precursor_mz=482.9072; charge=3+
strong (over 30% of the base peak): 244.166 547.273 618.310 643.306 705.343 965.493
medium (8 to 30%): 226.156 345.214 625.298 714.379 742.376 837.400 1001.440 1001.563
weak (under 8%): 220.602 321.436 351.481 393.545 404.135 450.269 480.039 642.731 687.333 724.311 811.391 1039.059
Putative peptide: KPSDGTGVSASDTPK - 0.99
PTMs: none
Error: -0.0 ppm
Explained intensity: 75%
Backbone bonds with an ion: 7 of 14
Taxon: Saccharomyces cerevisiae
Order not shown by the fragments: K1-P2, S3-G7, S11-D12, P14-K15
Matched peaks: 705.34 is y7; 643.31 is b7; 547.27 is y5; 244.17 is y2; 618.31 is y6; 742.38 is b8; 625.30 is b7-18; 345.21 is y3; 226.16 is b2; 714.38 is a8; 811.39 is b9-18; 687.33 is y7-18

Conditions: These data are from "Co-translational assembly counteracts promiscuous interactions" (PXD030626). The sample material stems from Saccharomyces cerevisiae. The sample: material: affinity pull-down eluate. Digestion protease: trypsin. Spectra from Orbitrap Fusion Lumos. Fragment peaks have been charge-reduced to 1+ wherever their charge could be determined.